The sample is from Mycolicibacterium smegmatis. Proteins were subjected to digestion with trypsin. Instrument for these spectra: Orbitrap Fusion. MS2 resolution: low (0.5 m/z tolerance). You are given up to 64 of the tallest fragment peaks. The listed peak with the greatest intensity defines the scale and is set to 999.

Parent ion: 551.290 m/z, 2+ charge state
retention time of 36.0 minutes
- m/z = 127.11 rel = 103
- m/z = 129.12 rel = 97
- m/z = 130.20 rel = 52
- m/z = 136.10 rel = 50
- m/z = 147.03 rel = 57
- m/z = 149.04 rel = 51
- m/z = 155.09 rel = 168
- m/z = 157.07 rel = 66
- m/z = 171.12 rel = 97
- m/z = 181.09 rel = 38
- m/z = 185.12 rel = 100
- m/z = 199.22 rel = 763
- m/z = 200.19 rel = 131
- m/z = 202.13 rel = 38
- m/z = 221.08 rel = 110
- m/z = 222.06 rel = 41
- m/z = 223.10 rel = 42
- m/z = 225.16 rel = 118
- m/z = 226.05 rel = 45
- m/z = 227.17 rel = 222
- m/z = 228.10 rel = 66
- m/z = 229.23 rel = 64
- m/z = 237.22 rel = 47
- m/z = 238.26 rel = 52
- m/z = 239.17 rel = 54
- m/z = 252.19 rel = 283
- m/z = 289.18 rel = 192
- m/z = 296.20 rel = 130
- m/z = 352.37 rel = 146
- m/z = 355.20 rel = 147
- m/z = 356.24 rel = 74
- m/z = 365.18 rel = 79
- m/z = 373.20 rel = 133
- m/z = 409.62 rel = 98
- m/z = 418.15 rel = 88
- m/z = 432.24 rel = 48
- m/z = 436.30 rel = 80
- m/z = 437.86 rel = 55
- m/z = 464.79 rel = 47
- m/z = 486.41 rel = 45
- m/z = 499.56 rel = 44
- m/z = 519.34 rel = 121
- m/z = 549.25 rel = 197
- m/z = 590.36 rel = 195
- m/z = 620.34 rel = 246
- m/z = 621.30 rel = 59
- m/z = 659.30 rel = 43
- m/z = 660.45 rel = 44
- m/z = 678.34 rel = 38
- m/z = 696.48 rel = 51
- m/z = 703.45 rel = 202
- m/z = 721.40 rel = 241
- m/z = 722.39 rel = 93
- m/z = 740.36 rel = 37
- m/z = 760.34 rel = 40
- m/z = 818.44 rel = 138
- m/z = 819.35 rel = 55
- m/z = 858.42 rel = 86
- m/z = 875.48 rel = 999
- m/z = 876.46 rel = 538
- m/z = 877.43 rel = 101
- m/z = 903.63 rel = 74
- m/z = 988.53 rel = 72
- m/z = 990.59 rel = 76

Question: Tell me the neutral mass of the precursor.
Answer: Result 1100.565 Da; calc: (m/z − 1.00728) × 2.

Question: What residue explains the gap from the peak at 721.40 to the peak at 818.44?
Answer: Spacing 97.04 -> proline (P), residue mass 97.05.

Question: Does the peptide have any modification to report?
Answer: None.

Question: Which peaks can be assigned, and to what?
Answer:
y2 +NR	289.18
y3 +E	418.15
y4 +M	549.25
y5 +A	620.34
y6 +T	721.40
y7 +P	818.44
y8 +G	875.48
y9 +I	988.53
b2 +II	227.17
y1-H2O	157.07
y6-H2O	703.45
y6-H2O++	352.37
y8-NH3	858.42
a2	199.22
y5 13C	621.30
y6 13C	722.39
y7 13C	819.35
y8 13C	876.46

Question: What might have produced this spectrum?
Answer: IIGPTAMENR, probability 99%